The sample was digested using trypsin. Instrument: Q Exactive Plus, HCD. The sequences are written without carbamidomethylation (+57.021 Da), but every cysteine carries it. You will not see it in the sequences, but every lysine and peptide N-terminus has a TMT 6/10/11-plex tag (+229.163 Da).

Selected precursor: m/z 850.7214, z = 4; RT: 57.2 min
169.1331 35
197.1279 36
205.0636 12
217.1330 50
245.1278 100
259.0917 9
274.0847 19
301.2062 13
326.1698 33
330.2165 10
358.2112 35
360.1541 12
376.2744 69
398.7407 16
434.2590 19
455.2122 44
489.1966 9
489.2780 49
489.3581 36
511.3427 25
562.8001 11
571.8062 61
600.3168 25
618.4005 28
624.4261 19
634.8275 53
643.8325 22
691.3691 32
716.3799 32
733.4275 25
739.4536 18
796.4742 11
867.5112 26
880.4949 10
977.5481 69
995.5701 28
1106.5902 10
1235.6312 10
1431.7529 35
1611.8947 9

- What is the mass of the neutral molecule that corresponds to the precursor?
  First m/z − 1.00728, then × 4: 3398.856 Da.

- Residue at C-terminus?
  Lysine [K].

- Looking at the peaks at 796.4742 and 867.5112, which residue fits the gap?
  Gap of 71.0370 observed, consistent with residue mass 71.0371 for alanine (A).

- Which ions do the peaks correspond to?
  internal VP-CO (169.1331), internal VP (197.1279), internal M(+15.99)G (205.0636), internal PF-CO (217.1330), internal PF (245.1278), internal EE (259.0917), b(1) (301.2062), internal PVE (326.1698), y(4)-H2O^2 (358.2112), internal PFD (360.1541), y(1) (376.2744), internal PVEE (455.2122), internal EPFD (489.1966), y(6)^2 (489.2780), y(2) (489.3581), b(3) (511.3427), y(3) (618.4005), b(4) (624.4261), y(10)^2 (716.3799), y(4) (733.4275), b(5) (739.4536), b(6) (796.4742), b(7) (867.5112), y(5) (880.4949), y(6) (977.5481), b(8) (995.5701), y(7) (1106.5902), y(8) (1235.6312), y(10) (1431.7529), b(14) (1611.8947)

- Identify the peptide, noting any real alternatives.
  APILDGAQM(+15.99)GSLLVPFIPVEEPFDEIK
Estimated probability: 0.99